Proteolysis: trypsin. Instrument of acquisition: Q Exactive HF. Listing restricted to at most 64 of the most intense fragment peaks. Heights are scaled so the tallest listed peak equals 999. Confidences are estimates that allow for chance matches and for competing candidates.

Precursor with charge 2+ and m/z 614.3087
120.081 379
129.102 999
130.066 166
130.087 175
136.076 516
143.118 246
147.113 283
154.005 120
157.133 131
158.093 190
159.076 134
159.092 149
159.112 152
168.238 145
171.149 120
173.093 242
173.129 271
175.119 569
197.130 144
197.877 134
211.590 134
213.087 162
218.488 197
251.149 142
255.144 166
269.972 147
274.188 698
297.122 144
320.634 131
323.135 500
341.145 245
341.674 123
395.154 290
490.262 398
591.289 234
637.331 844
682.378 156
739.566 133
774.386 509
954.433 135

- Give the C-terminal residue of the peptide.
  Arginine, i.e. R.

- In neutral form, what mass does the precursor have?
  Applying (m/z − 1.00728) × 2 yields 1226.603 Da.

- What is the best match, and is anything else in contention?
  (pyro)-QTQLHFSEVR - 0.99

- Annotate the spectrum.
  120.081 is Imm-F | 158.093 is y1-NH3 | 175.119 is y1 | 213.087 is b2 | 251.149 is int. LH | 274.188 is y2 | 323.135 is b3-H2O | 341.145 is b3 | 490.262 is y4 | 591.289 is b5 | 637.331 is y5 | 774.386 is y6 | 954.433 is b8

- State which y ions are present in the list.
  y1, y2, y4, y5 and y6.

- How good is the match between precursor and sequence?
  The computed m/z is 614.3095; the error is therefore -1.3 ppm.

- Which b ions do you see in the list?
  b2, b3, b5 and b8.